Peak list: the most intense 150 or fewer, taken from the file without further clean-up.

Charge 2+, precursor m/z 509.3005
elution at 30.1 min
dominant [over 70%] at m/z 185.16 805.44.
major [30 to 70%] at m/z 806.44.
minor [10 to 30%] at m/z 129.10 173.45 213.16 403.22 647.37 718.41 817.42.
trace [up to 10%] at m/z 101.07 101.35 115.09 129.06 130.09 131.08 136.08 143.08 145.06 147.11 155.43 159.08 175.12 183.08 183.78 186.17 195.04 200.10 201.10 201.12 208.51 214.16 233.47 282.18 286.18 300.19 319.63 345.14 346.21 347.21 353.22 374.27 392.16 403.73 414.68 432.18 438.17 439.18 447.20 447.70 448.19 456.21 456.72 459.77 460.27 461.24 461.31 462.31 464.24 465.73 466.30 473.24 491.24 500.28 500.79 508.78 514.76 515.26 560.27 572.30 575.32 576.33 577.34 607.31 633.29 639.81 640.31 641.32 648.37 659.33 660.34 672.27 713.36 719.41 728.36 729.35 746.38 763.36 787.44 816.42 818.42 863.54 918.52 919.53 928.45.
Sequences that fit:
1. VISAADSKVK 0.99
PTMs: none
Chemical formula: C44H80N12O15
Mass error: -0.2 ppm
Cleavages seen: 8 of 9
From protein: Acetate kinase (ackA, A0ABV1D7H4)
Position in protein: 368-377
Protein's organism: Enterocloster hominis
Order taken from the database: K8-V9
Peak identities: 115.09 int AA-CO; 129.10 y1-H2O; 130.09 y1-NH3; 131.08 int SA-CO; 143.08 int AA; 147.11 y1; 159.08 int SA; 185.16 a2; 186.17 a2 M+1; 201.12 int IS; 213.16 b2; 214.16 b2 M+1; 282.18 b3-H2O; 300.19 b3; 353.22 b4-H2O; 374.27 y3; 403.22 y8^2; 403.73 y8^2 M+1; 459.77 y9^2; 461.31 y4; 462.31 y4 M+1; 576.33 y5; 577.34 y5 M+1; 647.37 y6; 648.37 y6 M+1; 718.41 y7; 719.41 y7 M+1; 787.44 y8-H2O; 805.44 y8; 806.44 y8 M+1; 918.52 y9; 919.53 y9 M+1

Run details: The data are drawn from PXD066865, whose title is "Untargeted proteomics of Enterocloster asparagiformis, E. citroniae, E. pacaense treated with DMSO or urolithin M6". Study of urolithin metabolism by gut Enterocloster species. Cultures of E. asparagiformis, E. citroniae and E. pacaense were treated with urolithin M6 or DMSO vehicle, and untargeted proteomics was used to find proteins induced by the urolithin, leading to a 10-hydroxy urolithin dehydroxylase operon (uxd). Conditions of this sample: material: cell lysate; treatment: vehicle (DMSO); time: 4 h. The proteins had been digested by trypsin. The peptides were measured on Orbitrap Fusion.